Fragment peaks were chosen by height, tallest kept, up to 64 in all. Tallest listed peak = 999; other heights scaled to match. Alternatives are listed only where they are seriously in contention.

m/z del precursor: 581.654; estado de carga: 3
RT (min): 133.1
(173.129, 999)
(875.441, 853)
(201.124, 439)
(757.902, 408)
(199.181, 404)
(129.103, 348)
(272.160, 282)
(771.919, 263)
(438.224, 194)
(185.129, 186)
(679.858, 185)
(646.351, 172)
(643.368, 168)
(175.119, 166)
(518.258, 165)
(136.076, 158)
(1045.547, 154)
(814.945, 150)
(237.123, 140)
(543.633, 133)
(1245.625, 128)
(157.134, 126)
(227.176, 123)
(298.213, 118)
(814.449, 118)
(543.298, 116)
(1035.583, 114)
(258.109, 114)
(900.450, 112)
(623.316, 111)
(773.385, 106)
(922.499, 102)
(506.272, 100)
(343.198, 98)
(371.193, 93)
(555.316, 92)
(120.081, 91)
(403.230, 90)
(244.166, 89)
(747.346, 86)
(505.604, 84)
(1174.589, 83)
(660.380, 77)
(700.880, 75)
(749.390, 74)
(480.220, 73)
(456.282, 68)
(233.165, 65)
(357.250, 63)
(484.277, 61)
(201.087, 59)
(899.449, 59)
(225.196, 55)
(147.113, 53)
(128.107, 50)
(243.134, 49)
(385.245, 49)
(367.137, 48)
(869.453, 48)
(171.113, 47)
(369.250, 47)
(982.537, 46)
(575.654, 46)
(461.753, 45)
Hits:
#1 TVAIIAEGIPENMTRK | firm, 99%
PTMs: none; Elemental formula: C75H131N21O24S; Calculated monoisotopic mass: 1741.9397 Da; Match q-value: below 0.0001; Observed mass: 1741.940 Da; Order not shown by the fragments: T1-V2, G8-I9, P10-R15
Matched peaks:
- 129.103: y1-H2O+
- 147.113: y1+
- 157.134: internal-AI-CO
- 171.113: internal-VA
- 173.129: a2+
- 185.129: internal-AI
- 199.181: internal-II-CO
- 201.087: internal-AE
- 201.124: b2+
- 227.176: internal-II
- 244.166: a3+
- 258.109: internal-AEG
- 272.160: b3+
- 298.213: internal-AII
- 357.250: a4+
- 369.250: internal-AIIA
- 371.193: internal-IAEG
- 385.245: b4+
- 438.224: y7++
- 575.654: prec-H2O+++
- 623.316: y11++
- 679.858: y12++
- 771.919: y14++
- 875.441: y7+
- 1045.547: y9+
- 1174.589: y10+
- 1245.625: y11+

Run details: The biological material was derived from Drosophila melanogaster. The study asks how the E3 ubiquitin ligase Hakai contributes to the m6A mRNA methyltransferase complex in Drosophila S2R+ cells. Proteome analyses compared Hakai-depleted cells with lacZ dsRNA control cells using SILAC forward and reverse label swaps, and label-free proteomes were acquired for control knockdowns. Sample conditions: strain: S2R+; material: cells; genotype: control knockdown (lacZ dsRNA). enzyme=trypsin. The mass spectrometer used was Q Exactive Plus, with HCD as the fragmentation method.